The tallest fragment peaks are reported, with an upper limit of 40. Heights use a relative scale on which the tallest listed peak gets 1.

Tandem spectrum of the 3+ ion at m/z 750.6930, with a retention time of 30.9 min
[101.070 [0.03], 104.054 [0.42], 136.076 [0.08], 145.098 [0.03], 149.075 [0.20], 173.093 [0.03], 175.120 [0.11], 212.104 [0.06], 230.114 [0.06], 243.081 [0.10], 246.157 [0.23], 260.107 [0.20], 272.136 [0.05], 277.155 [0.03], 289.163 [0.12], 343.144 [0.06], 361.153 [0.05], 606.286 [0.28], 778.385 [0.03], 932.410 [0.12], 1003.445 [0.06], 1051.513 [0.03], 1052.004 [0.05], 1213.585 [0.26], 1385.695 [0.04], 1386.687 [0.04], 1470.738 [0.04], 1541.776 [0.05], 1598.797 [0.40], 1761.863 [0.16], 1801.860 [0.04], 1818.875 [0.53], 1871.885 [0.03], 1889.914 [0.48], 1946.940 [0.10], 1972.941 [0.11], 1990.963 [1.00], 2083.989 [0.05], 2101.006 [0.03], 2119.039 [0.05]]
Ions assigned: y1 +R 175.120, y2 +N 289.163, y5 +TSE 606.286, y8 +PND 932.410, y9 +A 1003.445, y11 +PI 1213.585, y13 +TR 1470.738, y14 +A 1541.776, y15 +G 1598.797, y16 +Y 1761.863, y17 +G 1818.875, y18 +A 1889.914, y19 +T 1990.963, y20 +Q 2119.039, b2 +MQ 260.107, b3 +T 361.153, y2-NH3 272.136, y17-NH3 1801.860, y18-H2O 1871.885, y19-H2O 1972.941, y20-H2O 2101.006, y20-NH3 2+ 1051.513, b2-NH3 243.081, b3-H2O 343.144, internal TA-CO 145.098, internal TA 173.093, internal PN 212.104, internal QT 230.114, imm. Q 101.070, imm. M 104.054, imm. Y 136.076
Peptide: MQTAGYGATRPIAPNDTSENR
Match confidence: confident, 99%
PTMs: none
Monoisotopic mass: 2249.0495 Da
Mass error: +3.4 ppm
Matched intensity: 87%
Protein: OmpA-like domain-containing protein (HMPREF9195_02018, A0AA87NKH6)
Protein positions: 403-423

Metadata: Sample conditions: material: cell pellet. Digest: trypsin. Measurements were performed with Q Exactive as the instrument.